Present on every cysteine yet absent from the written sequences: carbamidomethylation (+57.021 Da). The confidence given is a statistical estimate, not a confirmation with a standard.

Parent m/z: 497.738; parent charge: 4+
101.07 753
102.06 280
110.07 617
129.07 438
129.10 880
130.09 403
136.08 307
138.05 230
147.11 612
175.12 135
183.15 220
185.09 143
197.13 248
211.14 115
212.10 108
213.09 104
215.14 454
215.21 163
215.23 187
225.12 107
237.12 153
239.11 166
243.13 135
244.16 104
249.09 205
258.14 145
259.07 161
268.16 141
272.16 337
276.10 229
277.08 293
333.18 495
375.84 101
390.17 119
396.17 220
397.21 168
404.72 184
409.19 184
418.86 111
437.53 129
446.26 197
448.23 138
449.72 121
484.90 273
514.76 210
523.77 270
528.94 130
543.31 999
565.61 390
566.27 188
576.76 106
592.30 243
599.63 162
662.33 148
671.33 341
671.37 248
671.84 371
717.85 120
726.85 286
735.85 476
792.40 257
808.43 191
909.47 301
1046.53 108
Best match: GAM(ox)ELEGTHHTHGAPLGEK
How sure: 0.99
Alternatives: n/a
Modifications: oxidation on M3 | Monoisotopic mass: 1986.9218 Da | Bonds covered: 14 of 18 | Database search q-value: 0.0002 | Neutral mass: 1986.923 Da | Residues the ladder does not order: G1-A2, G7-T8, G13-A14, G17-E18
Fragment assignments: 147.11 is y1, 333.18 is y3, 446.26 is y4, 543.31 is y5, 272.16 is y5++, 671.37 is y7, 808.43 is y8, 404.72 is y8++, 909.47 is y9, 1046.53 is y10, 523.77 is y10++, 592.30 is y11++, 671.33 is y13++, 735.85 is y14++, 792.40 is y15++, 129.07 is b2, 276.10 is b3, 129.10 is y1-H2O, 130.09 is y1-NH3, 258.14 is y2-H2O, 514.76 is y10-H2O++, 662.33 is y13-H2O++, 726.85 is y14-H2O++, 212.10 is b3-CH4SO, 101.07 is a2, 183.15 is int. PL-CO, 211.14 is int. PL, 215.14 is int. EL-CO, 225.12 is int. EL-H2O, 239.11 is int. TH, 243.13 is int. EL, 249.09 is int. M(ox)E-CO, 259.07 is int. M(ox)E-H2O, 268.16 is int. PLG, 277.08 is int. M(ox)E, 390.17 is int. M(ox)EL, 397.21 is int. PLGE, 102.06 is immonium E, 110.07 is immonium H, 671.84 is y13++ iso1

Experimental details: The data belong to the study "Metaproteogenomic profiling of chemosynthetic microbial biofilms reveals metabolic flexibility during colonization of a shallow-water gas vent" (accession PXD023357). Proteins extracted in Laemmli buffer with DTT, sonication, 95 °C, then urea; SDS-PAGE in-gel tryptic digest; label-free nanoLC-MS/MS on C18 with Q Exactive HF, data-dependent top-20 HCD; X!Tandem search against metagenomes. Sample conditions: organism: microbial mat metagenome (Epsilon- and Gammaproteobacteria); material: filamentous microbial biofilm; setting: shallow-water marine gas vent, about 3 m depth; extract: total protein, Laemmli buffer and urea, in-gel trypsin digest; method: label-free nanoLC-MS/MS, C18, Q Exactive HF, data-dependent acquisition. Proteins were proteolysed with trypsin.